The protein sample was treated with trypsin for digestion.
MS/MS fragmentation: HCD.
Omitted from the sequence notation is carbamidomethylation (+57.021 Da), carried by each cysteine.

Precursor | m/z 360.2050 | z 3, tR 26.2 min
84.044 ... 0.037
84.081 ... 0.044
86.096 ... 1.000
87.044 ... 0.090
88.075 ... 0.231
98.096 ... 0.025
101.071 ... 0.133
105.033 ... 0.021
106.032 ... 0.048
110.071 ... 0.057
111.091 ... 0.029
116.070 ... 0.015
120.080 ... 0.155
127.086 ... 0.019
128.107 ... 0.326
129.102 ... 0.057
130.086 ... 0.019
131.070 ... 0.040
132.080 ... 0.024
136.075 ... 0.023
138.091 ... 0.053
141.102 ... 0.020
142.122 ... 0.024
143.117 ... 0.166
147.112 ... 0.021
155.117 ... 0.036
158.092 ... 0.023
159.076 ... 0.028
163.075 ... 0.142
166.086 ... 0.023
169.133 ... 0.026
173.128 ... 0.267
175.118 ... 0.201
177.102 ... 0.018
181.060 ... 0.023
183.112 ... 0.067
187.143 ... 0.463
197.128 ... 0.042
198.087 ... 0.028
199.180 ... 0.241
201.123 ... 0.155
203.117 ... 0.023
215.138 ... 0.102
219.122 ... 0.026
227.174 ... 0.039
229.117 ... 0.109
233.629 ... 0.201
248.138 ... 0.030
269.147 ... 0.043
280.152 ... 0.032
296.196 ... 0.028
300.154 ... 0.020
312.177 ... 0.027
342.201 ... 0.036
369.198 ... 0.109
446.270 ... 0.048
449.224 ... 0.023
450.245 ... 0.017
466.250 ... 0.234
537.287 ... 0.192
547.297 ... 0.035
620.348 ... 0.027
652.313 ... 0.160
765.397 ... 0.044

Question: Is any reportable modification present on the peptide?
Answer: None to report.

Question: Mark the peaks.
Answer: {"86.096": "Imm-L/I", "110.071": "Imm-H", "158.092": "y1-NH3", "173.128": "a2", "175.118": "y1", "183.112": "b2-H2O", "187.143": "internal TI-CO", "197.128": "internal TI-H2O", "199.180": "internal II-CO", "201.123": "b2", "215.138": "internal TI", "227.174": "internal II", "229.117": "internal ID", "233.629": "y4++", "269.147": "y5++", "296.196": "b3-H2O", "300.154": "internal IDA", "312.177": "y2", "342.201": "internal IID", "369.198": "y3", "449.224": "y4-NH3", "466.250": "y4", "537.287": "y5", "652.313": "y6", "765.397": "y7"}

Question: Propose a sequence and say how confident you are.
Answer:
  VTIIDAPGHR - firm, 99%

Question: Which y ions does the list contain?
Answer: y1, y2, y3, y4, y5, y6 and y7.

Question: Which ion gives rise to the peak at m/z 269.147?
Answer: m/z 269.147 corresponds to y5++, i.e. the last 5 residues (APGHR), charge 2+.

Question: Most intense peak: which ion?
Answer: The peak at m/z 86.096 is assigned to Imm-L/I, which represents the immonium ion of leucine or isoleucine.